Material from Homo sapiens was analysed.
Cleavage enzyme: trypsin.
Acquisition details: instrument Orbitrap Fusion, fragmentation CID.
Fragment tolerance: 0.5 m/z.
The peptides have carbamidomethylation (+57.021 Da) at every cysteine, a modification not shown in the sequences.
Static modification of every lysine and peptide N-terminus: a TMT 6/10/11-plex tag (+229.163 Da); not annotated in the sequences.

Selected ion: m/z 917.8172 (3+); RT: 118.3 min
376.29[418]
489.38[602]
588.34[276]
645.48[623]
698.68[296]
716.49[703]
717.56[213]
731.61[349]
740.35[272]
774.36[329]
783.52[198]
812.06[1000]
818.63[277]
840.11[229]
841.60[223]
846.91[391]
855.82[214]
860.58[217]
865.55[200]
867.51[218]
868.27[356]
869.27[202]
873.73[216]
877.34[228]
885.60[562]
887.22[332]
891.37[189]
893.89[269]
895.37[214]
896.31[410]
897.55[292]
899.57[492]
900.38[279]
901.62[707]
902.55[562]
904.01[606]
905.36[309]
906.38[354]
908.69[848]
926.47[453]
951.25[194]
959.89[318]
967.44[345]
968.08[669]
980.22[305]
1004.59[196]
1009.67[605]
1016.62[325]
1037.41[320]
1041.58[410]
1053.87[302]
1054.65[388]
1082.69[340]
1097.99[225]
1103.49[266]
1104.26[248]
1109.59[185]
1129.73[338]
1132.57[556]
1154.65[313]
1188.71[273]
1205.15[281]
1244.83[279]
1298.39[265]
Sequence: GENPLADDQSNHDINSVAGVLK - 0.99
Mods: only the fixed ones | Calculated monoisotopic mass: 2750.4241 Da | Share of listed intensity explained: 33% | Backbone bonds with an ion: 11 of 21 | Taxon: Homo sapiens | Order not shown by the fragments: G1-L5, A6-D7, Q9-H12, N15-V17
Peaks accounted for: y1 (376.29), y2 (489.38), y3 (588.34), y4 (645.48), y5 (716.49), y8 (1016.62), y9 (1129.73), y10 (1244.83), y14²⁺ (855.82), b5 (740.35), b7 (926.47), b8 (1041.58), b13²⁺ (812.06), b14²⁺ (868.27), b18²⁺ (1053.87), b19²⁺ (1082.69), b21²⁺ (1188.71), a6 or y13-NH3²⁺ (783.52), y5 M+1 (717.56)